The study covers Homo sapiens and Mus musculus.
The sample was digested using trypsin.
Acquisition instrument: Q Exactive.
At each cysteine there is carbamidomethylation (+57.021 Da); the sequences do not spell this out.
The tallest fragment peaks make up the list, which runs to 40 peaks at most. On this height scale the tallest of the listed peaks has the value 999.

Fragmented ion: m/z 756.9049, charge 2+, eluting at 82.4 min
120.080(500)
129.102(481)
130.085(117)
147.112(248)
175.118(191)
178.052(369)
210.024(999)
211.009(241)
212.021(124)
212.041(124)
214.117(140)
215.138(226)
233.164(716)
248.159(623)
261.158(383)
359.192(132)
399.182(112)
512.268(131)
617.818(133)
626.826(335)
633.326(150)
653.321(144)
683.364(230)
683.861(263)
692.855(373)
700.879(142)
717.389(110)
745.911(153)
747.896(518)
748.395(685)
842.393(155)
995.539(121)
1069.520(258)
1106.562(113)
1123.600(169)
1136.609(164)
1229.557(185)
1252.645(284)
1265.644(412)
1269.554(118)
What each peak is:
| m/z | ion |
|---|---|
| 120.080 | F immonium |
| 129.102 | y1-18 |
| 130.085 | y1-17 |
| 147.112 | y1 |
| 233.164 | a2 |
| 248.159 | y2 |
| 261.158 | b2 |
| 399.182 | y3 |
| 512.268 | y4 |
| 617.818 | y10-18^2+ |
| 626.826 | y10^2+ |
| 633.326 | b10^2+ |
| 683.364 | y11^2+ |
| 683.861 | y11^2+ 13C |
| 747.896 | parent-18^2+ |
| 748.395 | parent-17^2+ |
| 995.539 | y8 |
| 1123.600 | y9 |
| 1252.645 | y10 |
| 1265.644 | b10 |
Best match: FLEQQNKLLETK, carrying a sodium ion in place of a proton (+21.982 Da) at an undetermined site (prob. 90%)